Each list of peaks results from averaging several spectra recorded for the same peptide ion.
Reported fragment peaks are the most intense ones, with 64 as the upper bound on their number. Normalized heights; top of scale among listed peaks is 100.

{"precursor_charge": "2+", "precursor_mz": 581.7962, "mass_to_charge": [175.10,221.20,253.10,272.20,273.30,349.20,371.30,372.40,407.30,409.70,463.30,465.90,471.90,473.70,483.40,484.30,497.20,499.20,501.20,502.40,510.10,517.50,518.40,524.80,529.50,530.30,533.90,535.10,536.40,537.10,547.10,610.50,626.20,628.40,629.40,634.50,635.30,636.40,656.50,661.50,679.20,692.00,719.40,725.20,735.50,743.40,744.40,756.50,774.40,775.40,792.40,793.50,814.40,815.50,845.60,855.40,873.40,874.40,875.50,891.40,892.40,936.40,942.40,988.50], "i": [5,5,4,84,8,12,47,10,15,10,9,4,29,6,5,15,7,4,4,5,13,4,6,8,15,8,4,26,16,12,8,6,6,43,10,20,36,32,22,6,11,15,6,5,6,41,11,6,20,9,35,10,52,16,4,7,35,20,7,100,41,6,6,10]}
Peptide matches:
#1 GYQADGSLVPR - 99%
Formula: C50H79N15O17; Order not shown by the fragments: G1-Y2, G6-S7
Ion assignments:
175.10,y1
221.20,b2
272.20,y2
349.20,b3
371.30,y3
471.90,y9^2
484.30,y4
535.10,b5
610.50,y6-H2O
628.40,y6
629.40,y6 isotope
679.20,b7
743.40,y7
744.40,y7 isotope
774.40,b8-H2O
775.40,b8-H2O isotope
792.40,b8
793.50,b8 isotope
814.40,y8
815.50,y8 isotope
873.40,b9-H2O
891.40,b9
892.40,b9 isotope
942.40,y9
988.50,b10

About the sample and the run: The biological material was derived from Escherichia coli. The spectra were recorded with CID fragmentation. Low-resolution MS/MS; allow 0.5 m/z on fragment masses.